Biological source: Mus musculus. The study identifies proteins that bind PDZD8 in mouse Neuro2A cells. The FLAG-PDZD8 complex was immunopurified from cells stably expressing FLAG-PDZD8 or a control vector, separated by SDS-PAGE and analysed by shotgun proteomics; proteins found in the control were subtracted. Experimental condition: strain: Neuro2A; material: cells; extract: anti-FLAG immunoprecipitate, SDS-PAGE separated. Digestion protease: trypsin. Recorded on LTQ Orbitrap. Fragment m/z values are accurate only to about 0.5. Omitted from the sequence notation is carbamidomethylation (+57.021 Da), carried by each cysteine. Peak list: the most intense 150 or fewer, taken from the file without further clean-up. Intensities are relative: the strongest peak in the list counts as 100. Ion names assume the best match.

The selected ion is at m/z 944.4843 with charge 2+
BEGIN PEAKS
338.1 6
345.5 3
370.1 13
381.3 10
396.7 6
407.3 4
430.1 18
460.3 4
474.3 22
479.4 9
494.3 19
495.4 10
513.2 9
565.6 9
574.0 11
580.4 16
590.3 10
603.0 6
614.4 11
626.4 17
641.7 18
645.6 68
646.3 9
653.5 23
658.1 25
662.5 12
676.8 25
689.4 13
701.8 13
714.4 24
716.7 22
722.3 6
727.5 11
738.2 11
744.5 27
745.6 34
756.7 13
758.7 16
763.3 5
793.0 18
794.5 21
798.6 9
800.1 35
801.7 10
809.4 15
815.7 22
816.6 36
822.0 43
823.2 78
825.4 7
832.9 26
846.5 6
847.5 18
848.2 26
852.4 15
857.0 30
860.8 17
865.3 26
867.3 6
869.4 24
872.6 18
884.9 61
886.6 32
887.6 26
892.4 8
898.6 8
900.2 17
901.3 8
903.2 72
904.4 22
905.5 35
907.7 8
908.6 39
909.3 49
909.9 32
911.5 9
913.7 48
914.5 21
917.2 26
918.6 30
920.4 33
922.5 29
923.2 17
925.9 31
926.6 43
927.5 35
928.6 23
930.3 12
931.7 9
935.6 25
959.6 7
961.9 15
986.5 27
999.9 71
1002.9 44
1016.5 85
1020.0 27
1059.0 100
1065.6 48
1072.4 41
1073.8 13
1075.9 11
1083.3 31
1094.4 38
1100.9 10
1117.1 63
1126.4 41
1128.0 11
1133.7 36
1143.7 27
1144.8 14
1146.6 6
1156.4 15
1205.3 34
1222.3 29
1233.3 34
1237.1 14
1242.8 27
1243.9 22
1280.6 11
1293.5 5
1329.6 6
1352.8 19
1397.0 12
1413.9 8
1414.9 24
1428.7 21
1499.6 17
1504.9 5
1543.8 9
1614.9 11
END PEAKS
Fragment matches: 1016.5 (b10), 1072.4 (y11), 816.6 (b8), 658.1 (y13++), 935.6 (precursor-H2O++), 869.4 (b9-H2O), 815.7 (y8), 1428.7 (b15), 872.6 (y9), 1614.9 (y17), 1543.8 (y16), 798.6 (b8-H2O or y8-NH3), 460.3 (y4)
Best match: CLAAASLEAEGGGLKLDGR
Probability: 90%
Modifications: only the fixed ones; Chemical formula: C78H134N24O28S; Monoisotopic mass: 1886.9520 Da; Precursor error: +1.1 ppm; Bonds covered: 7 of 18; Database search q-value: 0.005; Protein: RNA-binding protein 28 (Rbm28, Q8CGC6); Order not shown by the fragments: C1-L2, A4-S6, L7-E8, A9-E10, G12-K15, L16-R19